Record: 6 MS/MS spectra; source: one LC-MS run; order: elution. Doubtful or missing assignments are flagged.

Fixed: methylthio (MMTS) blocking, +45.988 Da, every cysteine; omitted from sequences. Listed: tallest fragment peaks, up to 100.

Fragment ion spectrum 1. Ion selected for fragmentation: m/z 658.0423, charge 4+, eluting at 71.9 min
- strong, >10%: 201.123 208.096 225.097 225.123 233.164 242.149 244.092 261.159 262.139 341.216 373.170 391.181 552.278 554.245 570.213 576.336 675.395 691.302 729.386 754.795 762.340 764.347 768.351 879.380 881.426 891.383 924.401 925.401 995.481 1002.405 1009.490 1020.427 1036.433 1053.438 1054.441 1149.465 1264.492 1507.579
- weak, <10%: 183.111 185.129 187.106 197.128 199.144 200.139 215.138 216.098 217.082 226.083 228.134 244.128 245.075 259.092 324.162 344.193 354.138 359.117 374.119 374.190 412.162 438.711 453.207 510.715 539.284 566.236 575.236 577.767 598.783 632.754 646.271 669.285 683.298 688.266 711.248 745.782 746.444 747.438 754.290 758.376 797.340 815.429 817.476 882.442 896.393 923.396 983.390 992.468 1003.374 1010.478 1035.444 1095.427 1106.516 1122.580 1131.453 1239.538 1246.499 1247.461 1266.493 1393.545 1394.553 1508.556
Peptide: LQVVSHETDINEDEEEAHYEDK
Confidence: near certain
Alternative assignments: none found
PTMs: none
Chemical formula: C110H165N29O46
Organism: Saccharomyces cerevisiae
Neutral mass: 2628.140 Da
Order not fixed by the main ion series: L1-Q2, S5-H6, E7-D9, D21-K22
Fragment assignments: 187.106 = int. VS, 199.144 = int. VV, 200.139 = int. QV-CO, 216.098 = int. NE-CO, 217.082 = int. TD, 225.097 = int. SH, 225.123 = b2-NH3, 226.083 = int. NE-H2O, 228.134 = int. QV, 242.149 = b2, 244.092 = int. NE, 244.128 = y2-H2O, 245.075 = int. ED, 259.092 = int. EE, 262.139 = y2, 341.216 = b3, 354.138 = int. SHE, 359.117 = int. NED, 373.170 = y3-H2O, 374.119 = int. EDE, 391.181 = y3, 453.207 = int. VSHE, 510.715 = y8++, 554.245 = y4, 566.236 = y9-H2O++, 575.236 = y9++, 632.754 = y10++, 688.266 = y11-H2O++, 691.302 = y5, 745.782 = y12-NH3++, 754.290 = y12++, 762.340 = y6, 891.383 = y7, 925.401 = b16-H2O++, 983.390 = y16++, 992.468 = b9-NH3, 1002.405 = y8-H2O, 1009.490 = b9, 1020.427 = y8, 1095.427 = y18++, 1122.580 = b10, 1131.453 = y9-H2O, 1149.465 = y9, 1247.461 = y10-NH3, 1264.492 = y10, 1393.545 = y11, 1394.553 = y11 iso1, 1507.579 = y12

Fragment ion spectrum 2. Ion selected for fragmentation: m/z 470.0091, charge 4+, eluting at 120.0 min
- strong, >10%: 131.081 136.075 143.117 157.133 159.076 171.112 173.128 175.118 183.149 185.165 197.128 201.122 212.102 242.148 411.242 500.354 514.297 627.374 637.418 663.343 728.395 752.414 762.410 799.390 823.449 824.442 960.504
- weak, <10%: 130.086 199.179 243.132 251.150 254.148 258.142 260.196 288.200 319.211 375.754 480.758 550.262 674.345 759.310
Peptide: GIASALQYLHANNIVHR
Confidence: very likely
Alternative assignments: none found
PTMs: none
Chemical formula: C83H133N27O23
Organism: Saccharomyces cerevisiae
Neutral mass: 1876.007 Da
Order not fixed by the main ion series: G1-I2, S4-L9, N12-I14, V15-H16
Fragment assignments: 131.081 = int. AS-CO, 136.075 = imm Y, 143.117 = a2, 159.076 = int. AS, 171.112 = b2, 175.118 = y1, 242.148 = b3, 251.150 = int. LH, 411.242 = y3, 480.758 = y8++, 674.345 = y11-NH3++, 752.414 = y6, 823.449 = y7, 960.504 = y8

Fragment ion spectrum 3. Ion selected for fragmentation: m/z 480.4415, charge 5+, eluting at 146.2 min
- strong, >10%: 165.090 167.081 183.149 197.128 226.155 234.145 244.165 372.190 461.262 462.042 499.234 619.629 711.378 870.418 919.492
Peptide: EFLM[+15.9949]AEIEHFVDPLDKSHPK
Confidence: toss-up
Alternative assignments: none found
Neutral mass: 2397.171 Da
Fragment assignments: 226.155 = y2-H2O, 244.165 = y2, 372.190 = b3-H2O, 461.262 = y8++, 499.234 = int. HFVD, 711.378 = y6

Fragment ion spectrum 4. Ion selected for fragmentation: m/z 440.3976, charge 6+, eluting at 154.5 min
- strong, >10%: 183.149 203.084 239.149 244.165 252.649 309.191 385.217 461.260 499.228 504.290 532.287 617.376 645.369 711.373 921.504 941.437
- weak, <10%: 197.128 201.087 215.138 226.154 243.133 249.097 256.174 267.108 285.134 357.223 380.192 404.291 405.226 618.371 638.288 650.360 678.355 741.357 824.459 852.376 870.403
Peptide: VREFLMAEIEHFVDPLDKSHPK
Confidence: very likely
Alternative assignments: none found
PTMs: none
Chemical formula: C120H185N31O34S
Organism: Saccharomyces cerevisiae
Neutral mass: 2636.342 Da
Order not fixed by the main ion series: V1-R2, M6-D14, D17-H20, P21-K22
Fragment assignments: 201.087 = int. AE, 203.084 = int. MA, 215.138 = int. EI-CO, 226.154 = y2-H2O, 239.149 = b2-NH3, 243.133 = int. EI, 244.165 = y2, 249.097 = int. EH-H2O, 256.174 = b2, 267.108 = int. EH, 285.134 = int. HF, 357.223 = a3, 380.192 = b6-NH3++, 385.217 = b3, 461.260 = y8++, 499.228 = int. HFVD, 504.290 = a4, 532.287 = b4, 617.376 = a5, 645.369 = b5, 678.355 = int. PLDKSH, 711.373 = y6, 824.459 = y7, 921.504 = y8

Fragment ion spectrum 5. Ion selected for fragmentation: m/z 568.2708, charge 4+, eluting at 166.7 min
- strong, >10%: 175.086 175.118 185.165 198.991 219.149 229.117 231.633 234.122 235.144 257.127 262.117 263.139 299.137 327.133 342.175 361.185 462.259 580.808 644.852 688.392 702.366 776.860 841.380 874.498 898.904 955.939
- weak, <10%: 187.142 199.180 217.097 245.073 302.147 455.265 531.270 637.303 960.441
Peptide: NFVIDECDKVLEELDMRR
Confidence: near certain
Alternative assignments: none found
PTMs: only the fixed ones
Chemical formula: C95H156N26O32S3
Organism: Saccharomyces cerevisiae
Neutral mass: 2269.054 Da
Order not fixed by the main ion series: N1-F2, L11-D15, M16-R17
Fragment assignments: 175.118 = y1, 229.117 = int. ID, 231.633 = y3++, 234.122 = a2, 262.117 = b2, 361.185 = b3, 462.259 = y3, 531.270 = y8++, 580.808 = y9++, 637.303 = y15+++, 644.852 = y10++, 702.366 = y11++, 776.860 = y12++, 841.380 = y13++, 898.904 = y14++

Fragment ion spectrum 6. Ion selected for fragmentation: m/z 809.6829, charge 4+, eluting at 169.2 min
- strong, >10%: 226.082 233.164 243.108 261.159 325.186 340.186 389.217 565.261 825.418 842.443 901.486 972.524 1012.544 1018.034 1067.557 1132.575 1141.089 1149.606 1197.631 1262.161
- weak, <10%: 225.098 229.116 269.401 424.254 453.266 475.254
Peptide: FLQNPLEIFVDDEAKLTLHGLQQYYIK
Confidence: very likely
Alternative assignments: none found
PTMs: none
Chemical formula: C152H231N35O43
Organism: Saccharomyces cerevisiae
Neutral mass: 3234.702 Da
Order not fixed by the main ion series: F1-L2, N4-L6, I8-F9, D11-L18, Q22-K27
Fragment assignments: 233.164 = a2, 243.108 = int. QN, 261.159 = b2, 325.186 = int. NPL, 340.186 = int. PLE, 389.217 = b3, 453.266 = int. PLEI, 475.254 = int. IFVD, 825.418 = b7-NH3, 842.443 = b7, 1012.544 = y8, 1018.034 = y17++, 1067.557 = y18++, 1132.575 = y9-NH3, 1141.089 = b20++, 1149.606 = y9, 1197.631 = b21++, 1262.161 = y21++

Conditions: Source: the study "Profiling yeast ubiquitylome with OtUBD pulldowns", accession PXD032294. Species sampled: Saccharomyces cerevisiae. Experimental condition: material: whole cell lysate, affinity pulldown eluate; medium: YPD; time: mid-exponential phase. Digestion: trypsin. Acquired on Q Exactive.